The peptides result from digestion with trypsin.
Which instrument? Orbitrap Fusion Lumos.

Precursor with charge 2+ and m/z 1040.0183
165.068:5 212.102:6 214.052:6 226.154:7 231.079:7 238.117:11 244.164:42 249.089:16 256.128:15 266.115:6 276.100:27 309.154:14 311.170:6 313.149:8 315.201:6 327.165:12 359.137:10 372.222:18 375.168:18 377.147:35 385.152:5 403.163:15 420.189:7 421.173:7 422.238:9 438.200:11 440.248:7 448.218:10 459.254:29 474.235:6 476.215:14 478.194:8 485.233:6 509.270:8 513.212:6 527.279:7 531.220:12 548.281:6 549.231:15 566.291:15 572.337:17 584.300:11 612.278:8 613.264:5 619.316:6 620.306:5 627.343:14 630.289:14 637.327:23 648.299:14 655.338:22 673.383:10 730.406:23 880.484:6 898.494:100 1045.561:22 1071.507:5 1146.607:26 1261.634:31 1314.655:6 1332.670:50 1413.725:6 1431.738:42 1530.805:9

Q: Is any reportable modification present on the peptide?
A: Yes. Modification list: oxidation on M4.

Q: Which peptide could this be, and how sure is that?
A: ATTM(ox)QVVADTFPAGTLSGAPK (near certain)

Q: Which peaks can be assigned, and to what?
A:
ion	m/z
y10+	898.494
y14+	1332.670
y15+	1431.738
y2+	244.164
internal TM(ox)Q	377.147
y13+	1261.634
y5+	459.254
internal M(ox)Q	276.100
y12+	1146.607
y8+	730.406
y11+	1045.561
internal M(ox)QV	375.168
y4+	372.222
y6+	572.337
internal TM(ox)	249.089
b3-H2O+	256.128
b4-H2O+	403.163
b5+	549.231
b6-H2O+	630.289
internal TM(ox)QV	476.215
b6+	648.299
b5-H2O+	531.220
internal PAGT	327.165
b6-CH4SO+	584.300
internal TM(ox)Q-H2O	359.137
y7+	673.383
y16+	1530.805
internal SGAP	313.149
internal TTM(ox)Q	478.194
internal PAGTL	440.248
b4+	421.173
internal TM(ox)-H2O	231.079
y2-H2O+	226.154
internal PAGTLS	527.279
y10-H2O+	880.484
y15-H2O+	1413.725
internal M(ox)QVV	474.235
y3+	315.201
b5-CH4SO+	485.233
y14-H2O+	1314.655
a6+	620.306

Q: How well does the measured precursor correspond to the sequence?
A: We calculate m/z 1040.0250, so the error is -6.4 ppm.

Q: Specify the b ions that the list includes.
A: b4, b5 and b6.